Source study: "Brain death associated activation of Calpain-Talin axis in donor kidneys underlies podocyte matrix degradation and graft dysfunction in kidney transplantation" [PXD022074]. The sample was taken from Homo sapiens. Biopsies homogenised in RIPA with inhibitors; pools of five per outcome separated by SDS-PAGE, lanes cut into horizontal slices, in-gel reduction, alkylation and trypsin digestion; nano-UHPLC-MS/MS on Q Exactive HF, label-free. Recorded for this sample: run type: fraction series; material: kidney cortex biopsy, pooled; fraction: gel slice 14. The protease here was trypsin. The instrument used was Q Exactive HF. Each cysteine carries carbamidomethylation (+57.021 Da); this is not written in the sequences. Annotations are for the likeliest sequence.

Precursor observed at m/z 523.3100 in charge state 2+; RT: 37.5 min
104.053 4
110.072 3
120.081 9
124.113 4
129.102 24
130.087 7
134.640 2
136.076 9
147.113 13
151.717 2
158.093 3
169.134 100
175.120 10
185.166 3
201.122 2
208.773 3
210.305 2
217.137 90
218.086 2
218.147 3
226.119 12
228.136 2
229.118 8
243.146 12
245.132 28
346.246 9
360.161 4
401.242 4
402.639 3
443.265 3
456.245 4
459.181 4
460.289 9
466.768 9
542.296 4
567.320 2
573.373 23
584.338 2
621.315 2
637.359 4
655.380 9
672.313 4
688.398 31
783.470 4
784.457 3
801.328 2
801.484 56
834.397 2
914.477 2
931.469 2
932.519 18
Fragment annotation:
m/z 147.11: y1 +K
m/z 218.15: y2 +A
m/z 346.25: y3 +K
m/z 460.29: y4 +N
m/z 573.37: y5 +L
m/z 688.40: y6 +D
m/z 801.48: y7 +L
m/z 401.24: y7(2+)
m/z 932.52: y8 +M
m/z 466.77: y8(2+)
m/z 245.13: b2 +LM
m/z 129.10: y1-H2O
m/z 130.09: y1-NH3
m/z 201.12: y2-NH3
m/z 443.27: y4-NH3
m/z 783.47: y7-H2O
m/z 784.46: y7-NH3
m/z 217.14: a2
m/z 228.14: internal LN
m/z 229.12: internal LD
m/z 243.15: internal NK
m/z 360.16: internal MLD
m/z 456.25: internal LDLN
m/z 104.05: imm. M
Putative peptide: LMLDLNKAK
Chance of being right: 0.99
Other contenders: none found
Elemental formula: C46H84N12O13S | Mass error: +5.1 ppm | Matched intensity: 64% | Bond coverage: 8 of 8 | Source protein: Trifunctional enzyme subunit beta, mitochondrial (HADHB, P55084) | Precursor neutral mass: 1044.605 Da | Stretches of unproven order: none